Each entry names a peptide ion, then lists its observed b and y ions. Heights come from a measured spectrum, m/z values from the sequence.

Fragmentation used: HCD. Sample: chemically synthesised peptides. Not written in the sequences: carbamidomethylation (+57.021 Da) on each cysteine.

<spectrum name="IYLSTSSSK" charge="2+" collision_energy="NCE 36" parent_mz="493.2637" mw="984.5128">
<mz>872.436 709.373 596.289 509.257 408.209 321.177 277.155 234.145 147.113</mz>
<intensity>0.36 1.00 0.74 0.29 0.31 0.29 0.43 0.21 0.09</intensity>
<assignment>"y8" "y7" "y6" "y5" "y4" "y3" "b2" "y2" "y1"</assignment>
</spectrum>

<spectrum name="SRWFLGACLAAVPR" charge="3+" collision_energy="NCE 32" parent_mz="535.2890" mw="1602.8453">
<mz>1233.620 1091.546 978.461 914.488 818.431 786.429 747.394 690.372 626.398 577.288 546.276 513.314 489.734 442.277 430.220 409.719 393.718 374.200 371.240 272.172 244.140 175.119</mz>
<intensity>0.01 0.04 0.30 0.04 0.35 0.14 0.16 0.11 0.36 0.06 0.02 1.00 0.03 0.56 0.01 0.06 0.02 0.01 0.15 0.16 0.01 0.05</intensity>
<assignment>"b11" "b9" "b8" "y9" "b7" "y7" "b6" "b5" "y6" "b4" "b9^2" "y5" "b8^2" "y4" "b3" "b7^2" "y7^2" "b6^2" "y3" "y2" "b2" "y1"</assignment>
</spectrum>

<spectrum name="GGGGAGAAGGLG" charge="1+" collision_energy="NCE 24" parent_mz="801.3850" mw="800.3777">
<mz>726.353 687.342 630.321 613.269 573.299 556.247 502.262 499.226 445.241 428.189 374.203 357.152 303.166 300.130 115.050</mz>
<intensity>1.00 0.15 0.11 0.24 0.09 0.40 0.35 0.96 0.15 0.46 0.20 0.08 0.03 0.07 0.01</intensity>
<assignment>"b11" "y10" "y9" "b10" "y8" "b9" "y7" "b8" "y6" "b7" "y5" "b6" "y4" "b5" "b2"</assignment>
</spectrum>

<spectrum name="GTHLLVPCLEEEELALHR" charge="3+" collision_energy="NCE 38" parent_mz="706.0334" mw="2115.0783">
<mz>1495.721 1398.668 1238.638 1125.553 996.511 991.539 979.512 878.455 867.468 748.364 738.426 718.425 699.838 625.316 621.372 609.383 560.795 522.303 496.299 439.731 425.262 409.219 359.716 312.178 305.195 296.135 248.653 175.119</mz>
<intensity>0.05 0.06 0.21 0.36 0.54 0.04 0.08 0.14 0.48 0.10 0.44 0.04 0.03 0.01 1.00 0.49 0.01 0.70 0.58 0.07 0.29 0.65 0.08 0.29 0.01 0.57 0.04 0.53</intensity>
<assignment>"y12" "y11" "y10" "y9" "y8" "b9" "y16^2" "b8" "y7" "y12^2" "y6" "b7" "y11^2" "b11^2" "b6" "y5" "b10^2" "b5" "y4" "b8^2" "y3" "b4" "b7^2" "y2" "y5^2" "b3" "y4^2" "y1"</assignment>
</spectrum>

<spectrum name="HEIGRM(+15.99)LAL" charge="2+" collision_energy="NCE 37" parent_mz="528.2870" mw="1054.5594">
<mz>918.508 853.435 789.465 676.381 593.315 462.740 427.221 380.193 370.679 310.183 297.161 267.109 203.139 132.102</mz>
<intensity>0.26 0.02 0.31 0.17 0.03 0.05 0.12 0.10 0.16 0.02 0.10 1.00 0.09 0.16</intensity>
<assignment>"y8" "b7" "y7" "y6" "b5" "b8^2" "b7^2" "b3" "b6^2" "y5^2" "b5^2" "b2" "y2" "y1"</assignment>
</spectrum>

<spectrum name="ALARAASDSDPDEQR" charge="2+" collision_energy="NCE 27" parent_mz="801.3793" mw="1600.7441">
<mz>958.459 846.359 756.400 644.300 432.220</mz>
<intensity>1.00 0.17 0.17 1.00 0.17</intensity>
<assignment>"b10" "y7" "b8" "y5" "y3"</assignment>
</spectrum>

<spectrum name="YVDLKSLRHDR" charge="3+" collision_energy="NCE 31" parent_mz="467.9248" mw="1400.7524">
<mz>619.852 570.318 512.804 456.262 427.205 392.215 378.166 263.139 175.119</mz>
<intensity>0.30 1.00 0.23 0.08 0.02 0.03 0.03 0.05 0.17</intensity>
<assignment>"y10^2" "y9^2" "y8^2" "y7^2" "y3" "y6^2" "b3" "b2" "y1"</assignment>
</spectrum>

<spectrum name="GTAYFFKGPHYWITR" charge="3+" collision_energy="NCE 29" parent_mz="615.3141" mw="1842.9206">
<mz>1304.690 1157.621 1106.542 1029.526 972.505 969.483 875.452 872.430 843.433 835.412 807.914 738.393 726.383 652.849 635.306 579.314 575.330 553.775 515.267 486.756 438.230 393.177 389.251 369.700 276.167 230.114 175.119 159.076</mz>
<intensity>0.03 0.05 0.01 0.37 0.14 0.01 0.04 0.01 0.49 0.01 0.63 0.26 1.00 0.68 0.03 0.40 0.26 0.06 0.24 0.04 0.08 0.04 0.09 0.01 0.13 0.06 0.09 0.15</intensity>
<assignment>"y10" "y9" "b10" "y8" "y7" "b9" "y6" "b8" "y13^2" "b14^2" "y12^2" "y5" "y11^2" "y10^2" "b11^2" "y9^2" "y4" "b10^2" "y8^2" "y7^2" "y6^2" "b4" "y3" "y5^2" "y2" "b3" "y1" "b2"</assignment>
</spectrum>

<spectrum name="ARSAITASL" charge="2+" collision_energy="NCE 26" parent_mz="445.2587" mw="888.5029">
<mz>758.416 671.383 600.346 499.299 391.219 386.215 379.711 336.195 300.677 290.171 219.134 132.102</mz>
<intensity>0.51 1.00 0.37 0.30 0.02 0.04 0.09 0.07 0.05 0.04 0.80 0.41</intensity>
<assignment>"b8" "b7" "b6" "b5" "y4" "b4" "b8^2" "b7^2" "b6^2" "y3" "y2" "y1"</assignment>
</spectrum>